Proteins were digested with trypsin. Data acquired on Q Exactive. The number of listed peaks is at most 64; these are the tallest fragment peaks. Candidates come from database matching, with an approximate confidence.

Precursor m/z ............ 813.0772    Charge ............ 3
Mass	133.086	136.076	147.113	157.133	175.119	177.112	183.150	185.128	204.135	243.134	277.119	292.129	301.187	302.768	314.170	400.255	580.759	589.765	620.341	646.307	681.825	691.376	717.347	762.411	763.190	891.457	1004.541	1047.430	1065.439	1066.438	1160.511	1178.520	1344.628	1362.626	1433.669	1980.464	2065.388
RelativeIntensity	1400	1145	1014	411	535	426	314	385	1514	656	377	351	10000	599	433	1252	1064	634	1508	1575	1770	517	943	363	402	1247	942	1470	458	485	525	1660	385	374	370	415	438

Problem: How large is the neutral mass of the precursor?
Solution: 2436.210 Da, from (m/z − 1.00728) × 3.

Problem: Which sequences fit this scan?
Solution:
  FEGTEDGVETIIAAIEAAGYVPGK [very high]

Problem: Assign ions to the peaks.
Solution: 147.113 is y1 +K | 204.135 is y2 +G | 301.187 is y3 +P | 400.255 is y4 +V | 620.341 is y6 +GY | 691.376 is y7 +A | 762.411 is y8 +A | 891.457 is y9 +E | 1004.541 is y10 +I | 277.119 is b2 +FE | 1065.439 is b10 | 1178.520 is b11 +I | 1433.669 is b14 +IAA | 1047.430 is b10-H2O | 1160.511 is b11-H2O | 1344.628 is b13-H2O | 157.133 is int. IA-CO | 185.128 is int. IA | 243.134 is int. IE | 292.129 is int. AGY | 314.170 is int. AIE | 136.076 is immonium Y | 1066.438 is b10 M+1

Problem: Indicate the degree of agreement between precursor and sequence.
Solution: Since the calculated m/z is 813.0760, the error works out to +1.5 ppm.

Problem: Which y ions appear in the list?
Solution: y1, y2, y3, y4, y6, y7, y8, y9 and y10.

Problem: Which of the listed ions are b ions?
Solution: b2, b10, b11 and b14.

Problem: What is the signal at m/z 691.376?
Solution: The signal at m/z 691.376 is annotated y7: the last 7 residues (AGYVPGK), charge 1+.